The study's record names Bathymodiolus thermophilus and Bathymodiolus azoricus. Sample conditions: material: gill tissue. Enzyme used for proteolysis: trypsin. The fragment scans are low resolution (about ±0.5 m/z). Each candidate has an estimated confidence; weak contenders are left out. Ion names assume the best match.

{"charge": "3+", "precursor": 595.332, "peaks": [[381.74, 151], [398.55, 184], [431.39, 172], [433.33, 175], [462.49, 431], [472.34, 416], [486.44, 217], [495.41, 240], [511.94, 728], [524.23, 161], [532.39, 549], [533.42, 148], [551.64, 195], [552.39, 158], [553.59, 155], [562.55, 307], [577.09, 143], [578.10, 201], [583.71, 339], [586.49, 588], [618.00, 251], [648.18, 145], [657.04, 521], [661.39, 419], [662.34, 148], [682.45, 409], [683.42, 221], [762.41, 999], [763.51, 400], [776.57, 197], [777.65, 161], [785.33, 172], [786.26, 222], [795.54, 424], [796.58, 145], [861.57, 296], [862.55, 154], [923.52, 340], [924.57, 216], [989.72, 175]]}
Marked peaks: 381.74: y7^2+ | 431.39: y8^2+ | 433.33: y4 | 462.49: b8^2+ | 472.34: b4 | 486.44: y9-18^2+ | 495.41: y9^2+ | 511.94: b9^2+ | 532.39: y5 | 533.42: y5 isotope | 562.55: b10^2+ | 618.00: b11-18^2+ | 657.04: y12^2+ | 661.39: y6 | 662.34: y6 isotope | 682.45: b6 | 683.42: b6 isotope | 762.41: y7 | 763.51: y7 isotope | 776.57: y14-18^2+ | 795.54: b7 | 796.58: b7 isotope | 861.57: y8 | 862.55: y8 isotope | 923.52: b8 | 924.57: b8 isotope | 989.72: y9
Putative IDs:
1. TLEQPIIQVTEVNATK - confident
Modifications: none
Chemical formula: C78H134N20O27
Intensity explained: 76%
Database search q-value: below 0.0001